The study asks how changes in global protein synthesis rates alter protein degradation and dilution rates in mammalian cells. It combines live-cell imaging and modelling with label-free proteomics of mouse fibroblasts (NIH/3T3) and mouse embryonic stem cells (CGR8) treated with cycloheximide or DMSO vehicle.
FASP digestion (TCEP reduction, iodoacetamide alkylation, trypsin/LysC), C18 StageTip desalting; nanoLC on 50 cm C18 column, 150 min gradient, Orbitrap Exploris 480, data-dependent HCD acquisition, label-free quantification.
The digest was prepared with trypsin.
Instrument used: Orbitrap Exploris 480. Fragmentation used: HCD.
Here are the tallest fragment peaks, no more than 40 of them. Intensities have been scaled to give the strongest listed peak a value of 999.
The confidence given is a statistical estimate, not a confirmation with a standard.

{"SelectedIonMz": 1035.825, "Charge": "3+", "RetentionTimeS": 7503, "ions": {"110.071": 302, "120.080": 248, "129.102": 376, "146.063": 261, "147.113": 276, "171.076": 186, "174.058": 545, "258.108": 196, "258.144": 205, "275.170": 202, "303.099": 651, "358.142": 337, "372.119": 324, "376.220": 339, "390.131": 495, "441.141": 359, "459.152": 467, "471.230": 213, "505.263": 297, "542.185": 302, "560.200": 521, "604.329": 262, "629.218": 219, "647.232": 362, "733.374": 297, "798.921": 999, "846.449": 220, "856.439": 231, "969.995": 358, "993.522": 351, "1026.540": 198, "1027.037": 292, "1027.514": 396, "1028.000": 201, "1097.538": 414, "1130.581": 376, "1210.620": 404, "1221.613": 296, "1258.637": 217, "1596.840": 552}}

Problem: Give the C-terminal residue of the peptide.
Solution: K, lysine.

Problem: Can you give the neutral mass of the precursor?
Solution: The value is 3104.453 Da, the product of (m/z − 1.00728) and 3.

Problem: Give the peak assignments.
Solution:
m/z 110.071: imm(H)
m/z 120.080: imm(F)
m/z 129.102: y1-H2O
m/z 146.063: a1
m/z 147.113: y1
m/z 174.058: b1
m/z 258.144: y2-NH3
m/z 275.170: y2
m/z 303.099: b2
m/z 372.119: b3-H2O
m/z 376.220: y3
m/z 390.131: b3
m/z 459.152: b4-H2O
m/z 505.263: y4
m/z 560.200: b5-H2O
m/z 604.329: y5
m/z 647.232: b6-H2O
m/z 733.374: y6
m/z 798.921: y13 2+
m/z 846.449: y7
m/z 856.439: y14 2+
m/z 969.995: y17 2+
m/z 993.522: y8
m/z 1026.540: y18 2+
m/z 1027.037: y18 2+ isotope
m/z 1130.581: y9
m/z 1258.637: y10
m/z 1596.840: y13

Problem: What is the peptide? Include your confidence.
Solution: [+42.0106]-MESSTSSSGSALGAVDPQLQHFIEVETQK
Assignment confidence: firm, 99%
Also possible: none close

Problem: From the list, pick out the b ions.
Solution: b1, b2 and b3.

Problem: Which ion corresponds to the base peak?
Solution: m/z 798.921 is due to y13 2+, that is, the last 13 residues (PQLQHFIEVETQK), charge 2+.